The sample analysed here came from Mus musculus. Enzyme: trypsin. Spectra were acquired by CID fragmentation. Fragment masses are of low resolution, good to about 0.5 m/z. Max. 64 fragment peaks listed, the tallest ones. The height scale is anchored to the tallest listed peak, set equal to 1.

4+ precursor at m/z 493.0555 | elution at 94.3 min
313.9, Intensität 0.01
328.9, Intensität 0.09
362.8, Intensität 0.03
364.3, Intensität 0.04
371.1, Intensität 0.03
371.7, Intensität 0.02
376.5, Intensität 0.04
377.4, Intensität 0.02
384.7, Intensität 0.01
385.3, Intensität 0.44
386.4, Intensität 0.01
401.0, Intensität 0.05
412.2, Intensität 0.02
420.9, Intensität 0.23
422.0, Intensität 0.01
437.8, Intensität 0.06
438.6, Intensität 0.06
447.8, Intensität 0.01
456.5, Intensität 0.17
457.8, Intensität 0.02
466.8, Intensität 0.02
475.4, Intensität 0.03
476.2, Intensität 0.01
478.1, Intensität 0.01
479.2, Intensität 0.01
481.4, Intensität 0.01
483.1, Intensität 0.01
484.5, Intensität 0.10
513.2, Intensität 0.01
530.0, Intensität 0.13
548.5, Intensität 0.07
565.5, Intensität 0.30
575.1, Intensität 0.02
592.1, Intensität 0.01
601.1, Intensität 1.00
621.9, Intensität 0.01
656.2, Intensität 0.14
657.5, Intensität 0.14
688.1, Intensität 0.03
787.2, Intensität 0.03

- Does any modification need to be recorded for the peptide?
  Yes. Mods: a TMT 6/10/11-plex tag on the N-terminus and a TMT 6/10/11-plex tag on K14.

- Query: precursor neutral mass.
  In daltons, 1968.193, from (m/z − 1.00728) × 4.

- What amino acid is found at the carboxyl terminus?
  Lysine (K).

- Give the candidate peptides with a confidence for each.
    (tmt)-AINQIAAALFTIHK(tmt) - 0.99

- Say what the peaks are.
  b4^2 at 328.9, y4^2 at 364.3, b5^2 at 385.3, b6^2 at 420.9, y5^2 at 437.8, b7^2 at 456.5, y7^2 at 530.0, b9^2 at 548.5, y8^2 at 565.5, y9^2 at 601.1, b4 at 656.2, y10^2 at 657.5

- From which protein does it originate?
  Nck-associated protein 1 (Nckap1, P28660), residues 1035 to 1048.